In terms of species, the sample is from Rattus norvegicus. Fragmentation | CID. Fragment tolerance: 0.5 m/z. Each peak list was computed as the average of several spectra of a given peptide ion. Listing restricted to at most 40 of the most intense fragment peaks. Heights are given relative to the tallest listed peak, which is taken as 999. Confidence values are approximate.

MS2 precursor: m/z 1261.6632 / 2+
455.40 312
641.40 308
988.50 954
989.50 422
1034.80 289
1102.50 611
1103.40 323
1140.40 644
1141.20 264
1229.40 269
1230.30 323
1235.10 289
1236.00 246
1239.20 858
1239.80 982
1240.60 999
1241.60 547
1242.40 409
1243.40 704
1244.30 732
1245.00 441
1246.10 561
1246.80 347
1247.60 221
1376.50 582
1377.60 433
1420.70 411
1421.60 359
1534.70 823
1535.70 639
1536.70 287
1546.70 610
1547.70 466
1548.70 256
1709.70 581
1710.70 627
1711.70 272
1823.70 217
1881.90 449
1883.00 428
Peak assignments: 455.40 y4; 641.40 y5; 988.50 y8; 989.50 y8 M+1; 1034.80 b18++; 1102.50 y9; 1103.40 y9 M+1; 1239.80 y10; 1376.50 y11; 1377.60 y11 M+1; 1420.70 b13; 1421.60 b13 M+1; 1534.70 b14; 1535.70 b14 M+1; 1546.70 y13; 1547.70 y13 M+1; 1709.70 y14; 1710.70 y14 M+1; 1881.90 b17; 1883.00 b17 M+1
Interpretation: GITTTILIYGLHHNPSYWPNPK
Posterior probability: 0.90
Mods: none; Matched intensity: 54%